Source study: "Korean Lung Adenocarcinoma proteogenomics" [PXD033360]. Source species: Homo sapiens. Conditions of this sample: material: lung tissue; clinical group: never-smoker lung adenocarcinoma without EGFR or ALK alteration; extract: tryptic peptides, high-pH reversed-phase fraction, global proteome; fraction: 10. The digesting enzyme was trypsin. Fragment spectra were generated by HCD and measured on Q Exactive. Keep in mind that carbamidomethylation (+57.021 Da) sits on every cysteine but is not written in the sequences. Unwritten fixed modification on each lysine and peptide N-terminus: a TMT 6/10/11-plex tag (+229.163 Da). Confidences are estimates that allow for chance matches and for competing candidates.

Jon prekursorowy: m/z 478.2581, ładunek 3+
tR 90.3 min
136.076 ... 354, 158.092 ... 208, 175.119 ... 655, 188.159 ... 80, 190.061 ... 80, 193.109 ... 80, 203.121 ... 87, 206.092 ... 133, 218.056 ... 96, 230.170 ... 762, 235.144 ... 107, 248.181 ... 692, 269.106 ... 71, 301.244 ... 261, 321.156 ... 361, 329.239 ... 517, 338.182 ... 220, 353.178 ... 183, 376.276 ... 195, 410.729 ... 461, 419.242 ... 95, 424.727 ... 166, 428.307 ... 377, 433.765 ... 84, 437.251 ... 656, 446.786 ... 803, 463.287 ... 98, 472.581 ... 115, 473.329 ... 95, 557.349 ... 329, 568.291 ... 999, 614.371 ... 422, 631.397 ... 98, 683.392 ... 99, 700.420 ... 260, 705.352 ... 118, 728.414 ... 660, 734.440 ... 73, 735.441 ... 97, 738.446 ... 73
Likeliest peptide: VVEGNHMVYR, almost certain, 99%
Mass error: +2.0 ppm; Bond coverage: 9 of 9; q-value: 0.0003; Species: Homo sapiens; Precursor neutral mass: 1431.752 Da; Order not fixed by the main ion series: none
Explained peaks: 568.291 = y4, 230.170 = tag ion, 728.414 = b5, 437.251 = y3, 175.119 = y1, 329.239 = b1, 614.371 = b4, 428.307 = b2, 321.156 = y2-NH3, 136.076 = imm Y, 557.349 = b3, 301.244 = a1, 700.420 = a5, 338.182 = y2, 158.092 = y1-NH3, 353.178 = y5 2+, 424.727 = b6-NH3 2+, 705.352 = y5, 472.581 = precursor-NH3 3+, 419.242 = y3-H2O, 269.106 = int. HM